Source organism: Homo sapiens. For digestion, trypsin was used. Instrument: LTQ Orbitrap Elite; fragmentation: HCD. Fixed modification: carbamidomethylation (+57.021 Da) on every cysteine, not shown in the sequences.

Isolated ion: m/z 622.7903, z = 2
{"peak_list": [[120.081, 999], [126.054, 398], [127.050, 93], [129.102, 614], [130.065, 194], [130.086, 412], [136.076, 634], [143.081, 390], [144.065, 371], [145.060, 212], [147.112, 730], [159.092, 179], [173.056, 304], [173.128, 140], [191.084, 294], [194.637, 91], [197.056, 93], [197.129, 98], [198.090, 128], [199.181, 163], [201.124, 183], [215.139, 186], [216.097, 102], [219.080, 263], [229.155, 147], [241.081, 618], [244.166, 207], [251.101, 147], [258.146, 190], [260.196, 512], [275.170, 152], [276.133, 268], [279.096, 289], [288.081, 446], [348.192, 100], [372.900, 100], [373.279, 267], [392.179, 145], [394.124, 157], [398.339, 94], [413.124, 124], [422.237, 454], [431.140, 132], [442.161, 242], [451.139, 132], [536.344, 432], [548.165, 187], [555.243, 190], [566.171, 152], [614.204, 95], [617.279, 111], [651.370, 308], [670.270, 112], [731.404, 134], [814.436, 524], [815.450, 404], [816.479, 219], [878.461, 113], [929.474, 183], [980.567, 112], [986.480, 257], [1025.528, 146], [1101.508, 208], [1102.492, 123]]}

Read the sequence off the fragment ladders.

Charge 2+ and m/z 622.7903 put the neutral mass of the precursor at 1243.566 Da.

y series from the C-terminal end, starting value H2O + H+ (19.018):
y1 147.112: +128.094 = K
y2 260.196: +113.084 = L/I
y3 373.279: +113.083 = L/I
y4 536.344: +163.065 = Y
y5 651.370: +115.026 = D
y6 814.436: +163.066 = Y
y8 986.480: +172.044 = possibly D + G (order not shown)
y9 1101.508: +115.028 = D
Delta mass, final y ion to intact peptide (MH+): 143.07 = T with the terminal +42.01

The b series is read from the N-terminus and starts from a proton (1.007):
b1 144.065: +143.058 = T with the terminal +42.01
b? 431.140: +287.075 = a gap of unknown composition

So far the sequence reads [Acetyl]-TD{172.044}YDYLLK, with masses in place of the unread parts. L stands for leucine or isoleucine, which have the same mass.

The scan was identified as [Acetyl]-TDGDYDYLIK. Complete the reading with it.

GD weighs 172.048, for the gap of 172.044.
The whole peptide comes to 1243.561 Da, against 1243.566 measured.

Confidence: secure
Fragment ions: 147.112 (y1); 260.196 (y2); 373.279 (y3); 536.344 (y4); 651.370 (y5); 814.436 (y6); 986.480 (y8); 1101.508 (y9); 144.065 (b1); 431.140 (b4); 129.102 (y1-H2O); 130.086 (y1-NH3); 241.081 (b2-H2O); 288.081 (int(DGD)); 392.179 (int(DYL)); 394.124 (int(DYD)); 442.161 (int(YDY)); 555.243 (int(YDYL)); 136.076 (Y immonium)